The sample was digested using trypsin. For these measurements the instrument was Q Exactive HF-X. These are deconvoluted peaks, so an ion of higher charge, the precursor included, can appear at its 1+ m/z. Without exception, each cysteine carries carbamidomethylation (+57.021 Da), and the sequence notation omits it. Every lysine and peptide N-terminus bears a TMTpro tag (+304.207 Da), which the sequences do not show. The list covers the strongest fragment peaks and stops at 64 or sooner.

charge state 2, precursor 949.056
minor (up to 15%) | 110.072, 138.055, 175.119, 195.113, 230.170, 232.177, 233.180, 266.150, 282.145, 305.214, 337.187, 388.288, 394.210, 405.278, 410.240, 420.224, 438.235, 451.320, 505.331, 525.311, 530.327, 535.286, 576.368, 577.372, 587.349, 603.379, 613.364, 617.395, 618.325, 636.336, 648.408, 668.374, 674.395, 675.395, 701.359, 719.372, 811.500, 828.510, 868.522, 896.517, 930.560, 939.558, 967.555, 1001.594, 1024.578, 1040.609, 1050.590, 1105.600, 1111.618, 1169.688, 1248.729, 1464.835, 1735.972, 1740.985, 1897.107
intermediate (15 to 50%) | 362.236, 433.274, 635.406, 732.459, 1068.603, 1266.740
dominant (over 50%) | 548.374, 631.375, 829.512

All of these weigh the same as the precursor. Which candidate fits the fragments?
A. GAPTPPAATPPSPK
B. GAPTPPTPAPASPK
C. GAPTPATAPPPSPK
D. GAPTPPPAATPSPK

Chosen: A (GAPTPPAATPPSPK).

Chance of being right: 0.99
Explained peaks: 829.512 y5 | 548.374 y2 | 631.375 b4 | 433.274 b2 | 1266.740 y10 | 362.236 b1 | 732.459 y4 | 1068.603 b9 | 635.406 y3 | 405.278 a2 | 967.555 b8 | 603.379 a4 | 451.320 y1 | 1897.107 precursor | 930.560 y6 | 438.235 internal PPAAT | 896.517 b7 | 305.214 whole tag | 337.187 internal PPAA | 613.364 b4-H2O | 1248.729 y10-H2O | 617.395 y3-H2O | 1050.590 b9-H2O | 266.150 internal PPA | 530.327 b3 | 868.522 a7 | 1169.688 y9 | 282.145 internal PPS | 1040.609 a9 | 195.113 internal PP | 535.286 internal PTPPAA | 1464.835 y12 | 939.558 a8 | 811.500 y5-H2O | 675.395 y11-H2O++ | 1001.594 y7